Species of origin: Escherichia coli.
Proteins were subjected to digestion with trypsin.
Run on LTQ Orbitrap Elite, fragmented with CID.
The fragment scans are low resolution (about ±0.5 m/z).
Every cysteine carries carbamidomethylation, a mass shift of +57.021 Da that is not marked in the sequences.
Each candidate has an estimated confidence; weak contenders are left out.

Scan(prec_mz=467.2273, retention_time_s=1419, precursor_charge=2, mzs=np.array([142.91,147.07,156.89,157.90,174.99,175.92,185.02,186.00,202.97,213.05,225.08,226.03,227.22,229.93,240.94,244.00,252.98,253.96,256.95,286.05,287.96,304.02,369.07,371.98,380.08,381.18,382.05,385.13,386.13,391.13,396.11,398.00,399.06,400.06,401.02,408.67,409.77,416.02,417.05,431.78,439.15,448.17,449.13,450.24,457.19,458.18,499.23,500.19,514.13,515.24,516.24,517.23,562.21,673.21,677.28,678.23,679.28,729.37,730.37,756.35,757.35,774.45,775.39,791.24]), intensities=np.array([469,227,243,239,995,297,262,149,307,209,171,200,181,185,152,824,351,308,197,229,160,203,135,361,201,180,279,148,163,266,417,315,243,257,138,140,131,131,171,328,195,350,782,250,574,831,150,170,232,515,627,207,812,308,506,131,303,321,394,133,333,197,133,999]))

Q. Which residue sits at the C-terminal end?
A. Residue: lysine (K).

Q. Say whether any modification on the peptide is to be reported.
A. No, nothing to report.

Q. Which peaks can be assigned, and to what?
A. y1 +K = 147.07 | y2 +P = 244.00 | y3 +F = 391.13 | y4 2+ +N = 252.98 | y5 +G = 562.21 | y6 +D = 677.28 | y7 +N = 791.24 | y7 2+ = 396.11 | y8 2+ +A = 431.78 | b2 +AA = 142.91 | b3 +N = 256.95 | b4 +D = 371.98 | y2-H2O = 226.03 | p-H2O 2+ = 458.18 | y6 isotope = 678.23

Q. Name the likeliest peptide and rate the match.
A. AANDGNFPK (confidence 0.99)

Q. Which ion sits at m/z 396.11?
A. What appears at m/z 396.11 is y7 2+, namely the last 7 residues (NDGNFPK), charge 2+.

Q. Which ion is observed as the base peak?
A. m/z 791.24 = y7; the last 7 residues (NDGNFPK), charge 1+.

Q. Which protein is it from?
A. Cadaverine/lysine antiporter (cadB, P0AAF0), residues 300 to 308.